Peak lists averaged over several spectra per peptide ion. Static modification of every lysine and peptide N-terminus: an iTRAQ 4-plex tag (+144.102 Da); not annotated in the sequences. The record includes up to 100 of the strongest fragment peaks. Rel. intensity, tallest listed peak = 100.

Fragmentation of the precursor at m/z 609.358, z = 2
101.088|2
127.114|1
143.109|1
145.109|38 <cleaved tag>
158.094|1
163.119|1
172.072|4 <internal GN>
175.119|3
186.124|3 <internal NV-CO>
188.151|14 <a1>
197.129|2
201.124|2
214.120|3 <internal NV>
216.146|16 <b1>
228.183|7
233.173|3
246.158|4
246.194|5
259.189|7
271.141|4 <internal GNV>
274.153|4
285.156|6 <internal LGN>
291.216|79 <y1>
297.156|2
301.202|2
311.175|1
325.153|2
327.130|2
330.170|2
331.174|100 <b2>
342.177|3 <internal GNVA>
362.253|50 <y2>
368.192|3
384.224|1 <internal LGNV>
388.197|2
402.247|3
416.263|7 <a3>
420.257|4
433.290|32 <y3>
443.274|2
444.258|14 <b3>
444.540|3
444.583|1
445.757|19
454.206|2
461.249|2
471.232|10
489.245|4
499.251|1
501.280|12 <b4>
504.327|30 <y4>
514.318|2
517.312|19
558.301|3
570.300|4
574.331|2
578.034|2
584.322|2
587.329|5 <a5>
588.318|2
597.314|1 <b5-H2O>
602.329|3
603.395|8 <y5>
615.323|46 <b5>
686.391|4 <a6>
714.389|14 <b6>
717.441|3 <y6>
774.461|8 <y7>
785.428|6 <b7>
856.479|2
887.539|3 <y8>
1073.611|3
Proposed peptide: ADLGNVAAAK - 99%
Mods: only the fixed ones
Formula: C47[13C]6H92N14[15N]2O16
Monoisotopic mass: 1216.7019 Da
Bonds covered: 9 of 9
Protein: Beta carbonic anhydrase 4 (BCA4, Q94CE4)
Organism: Arabidopsis thaliana
Order not shown by the fragments: none

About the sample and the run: The sample comes from Arabidopsis thaliana. The fragments were produced by HCD.